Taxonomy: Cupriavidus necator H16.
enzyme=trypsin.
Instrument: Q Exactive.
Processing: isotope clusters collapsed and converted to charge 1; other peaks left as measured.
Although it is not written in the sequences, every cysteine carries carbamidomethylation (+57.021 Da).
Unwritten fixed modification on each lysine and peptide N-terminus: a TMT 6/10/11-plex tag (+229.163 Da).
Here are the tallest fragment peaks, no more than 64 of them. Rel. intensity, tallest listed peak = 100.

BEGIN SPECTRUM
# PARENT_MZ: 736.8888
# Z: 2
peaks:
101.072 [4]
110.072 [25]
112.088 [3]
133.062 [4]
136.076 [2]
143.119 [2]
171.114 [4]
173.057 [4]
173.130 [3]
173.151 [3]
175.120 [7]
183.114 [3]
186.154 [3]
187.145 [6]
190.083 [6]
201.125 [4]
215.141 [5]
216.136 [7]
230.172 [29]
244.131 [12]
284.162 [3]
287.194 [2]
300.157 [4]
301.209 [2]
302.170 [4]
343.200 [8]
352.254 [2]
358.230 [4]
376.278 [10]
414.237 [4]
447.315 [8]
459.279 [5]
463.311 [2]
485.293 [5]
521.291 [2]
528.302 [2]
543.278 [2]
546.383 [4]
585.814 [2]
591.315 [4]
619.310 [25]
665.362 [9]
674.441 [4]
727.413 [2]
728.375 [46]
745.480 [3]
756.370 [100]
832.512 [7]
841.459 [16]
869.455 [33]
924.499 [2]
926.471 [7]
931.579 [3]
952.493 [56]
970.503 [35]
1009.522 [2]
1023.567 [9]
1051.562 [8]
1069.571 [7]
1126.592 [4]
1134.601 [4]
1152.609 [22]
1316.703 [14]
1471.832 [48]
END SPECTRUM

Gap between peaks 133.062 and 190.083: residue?
A gap of 57.021 fits glycine (G), residue mass 57.021.

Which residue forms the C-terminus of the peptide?
The residue is asparagine (N).

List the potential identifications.
QTCHITVTLGN (0.99)

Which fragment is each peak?
* 756.37 = b4
* 952.49 = b6-18
* 728.38 = parent-17^2+
* 970.50 = b6
* 869.46 = b5
* 230.17 = intact tag
* 619.31 = b3
* 110.07 = immonium H
* 1152.61 = b8-18
* 841.46 = a5
* 1051.56 = b7-18
* 1069.57 = b7
* 190.08 = y2
* 187.15 = IT-28 internal
* 215.14 = IT internal
* 459.28 = b2
* 591.32 = a3
* 133.06 = y1
* 302.17 = TVT internal
* 358.23 = b1
* 173.06 = y2-17
* 201.13 = TV internal
* 101.07 = immonium Q
* 171.11 = LG internal
* 183.11 = TV-18 internal
* 284.16 = TVT-18 internal
* 173.13 = TV-28 internal
* 143.12 = LG-28 internal
* 585.81 = b8^2+

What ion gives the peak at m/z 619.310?
The ion b3 gives the peak at m/z 619.310; it corresponds to the first 3 residues (QTC), charge 1+.

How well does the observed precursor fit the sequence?
Theoretical m/z = 736.8901, thus error = -1.7 ppm.